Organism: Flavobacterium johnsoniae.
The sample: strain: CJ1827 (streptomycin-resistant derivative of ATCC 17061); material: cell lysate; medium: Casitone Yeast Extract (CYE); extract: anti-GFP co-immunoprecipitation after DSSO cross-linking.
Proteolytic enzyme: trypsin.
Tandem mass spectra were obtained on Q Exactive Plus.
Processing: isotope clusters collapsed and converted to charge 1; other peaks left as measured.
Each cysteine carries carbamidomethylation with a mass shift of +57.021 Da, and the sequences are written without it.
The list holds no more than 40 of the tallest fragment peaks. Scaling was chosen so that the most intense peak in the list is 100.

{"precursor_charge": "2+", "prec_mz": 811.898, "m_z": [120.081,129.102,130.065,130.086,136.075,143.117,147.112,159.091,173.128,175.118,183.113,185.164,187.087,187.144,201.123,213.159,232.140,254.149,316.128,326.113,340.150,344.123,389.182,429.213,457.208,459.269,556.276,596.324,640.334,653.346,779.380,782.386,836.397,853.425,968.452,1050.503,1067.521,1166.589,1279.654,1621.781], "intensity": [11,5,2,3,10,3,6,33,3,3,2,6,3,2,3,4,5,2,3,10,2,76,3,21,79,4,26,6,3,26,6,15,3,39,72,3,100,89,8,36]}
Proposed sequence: [Formyl]-EWIVVDAEGHNLGR
Probability: 90%
Modifications: formylation on the N-terminus
Molecular formula: C71H107N21O23
Intensity explained: 85%
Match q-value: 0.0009
Protein: Large ribosomal subunit protein uL13 (rplM, A0A1M5GAA6)
Residues: 19-32
Organism: Flavobacterium johnsoniae
Measured neutral mass: 1621.781 Da
Order taken from the database: E1-W2, N11-L12
Interpreted peaks: 175.118 [y1] | 232.140 [y2] | 459.269 [y4] | 596.324 [y5] | 653.346 [y6] | 782.386 [y7] | 853.425 [y8] | 968.452 [y9] | 1067.521 [y10] | 1166.589 [y11] | 640.334 [y12++] | 344.123 [b2] | 457.208 [b3] | 556.276 [b4] | 836.397 [y8-NH3] | 1050.503 [y10-NH3] | 326.113 [b2-H2O] | 316.128 [a2] | 429.213 [a3] | 185.164 [internal IV-CO] | 213.159 [internal IV] | 159.091 [immonium W]